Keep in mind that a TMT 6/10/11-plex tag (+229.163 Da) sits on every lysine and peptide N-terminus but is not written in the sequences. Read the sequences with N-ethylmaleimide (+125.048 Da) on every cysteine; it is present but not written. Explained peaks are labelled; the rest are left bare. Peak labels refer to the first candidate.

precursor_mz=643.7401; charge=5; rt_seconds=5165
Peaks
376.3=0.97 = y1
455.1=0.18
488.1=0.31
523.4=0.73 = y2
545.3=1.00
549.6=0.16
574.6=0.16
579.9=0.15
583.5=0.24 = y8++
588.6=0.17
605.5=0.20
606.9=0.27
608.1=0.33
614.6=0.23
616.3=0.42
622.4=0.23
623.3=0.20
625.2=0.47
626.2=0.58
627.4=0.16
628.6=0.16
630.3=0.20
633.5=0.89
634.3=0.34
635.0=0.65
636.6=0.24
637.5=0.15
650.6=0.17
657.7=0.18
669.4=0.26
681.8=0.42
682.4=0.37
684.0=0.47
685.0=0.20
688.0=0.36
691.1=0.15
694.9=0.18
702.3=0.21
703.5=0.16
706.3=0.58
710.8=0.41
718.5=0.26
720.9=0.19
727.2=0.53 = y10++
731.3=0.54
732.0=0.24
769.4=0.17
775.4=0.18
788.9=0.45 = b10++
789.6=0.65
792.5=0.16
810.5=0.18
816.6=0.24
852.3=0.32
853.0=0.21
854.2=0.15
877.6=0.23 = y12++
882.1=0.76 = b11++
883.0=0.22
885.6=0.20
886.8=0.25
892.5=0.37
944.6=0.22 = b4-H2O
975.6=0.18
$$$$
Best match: NFNKDGDLVDWWTQQSANNFK (secure, 99%)
Formula: C137[13C]12H219N34[15N]3O42
Calculated monoisotopic mass: 3213.6452 Da
Explained intensity: 20%
Bond coverage: 6 of 20
Protein: Neprilysin (Mme, Q61391)
Taxon: Mus musculus
Precursor neutral mass: 3213.664 Da
Order taken from the database: N1-V9, W12-T13, Q14-N19

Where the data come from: The specimen is from Mus musculus. Proteins were digested with trypsin. Note that the data were acquired on LTQ Orbitrap Velos with CID fragmentation. Fragment masses are of low resolution, good to about 0.5 m/z.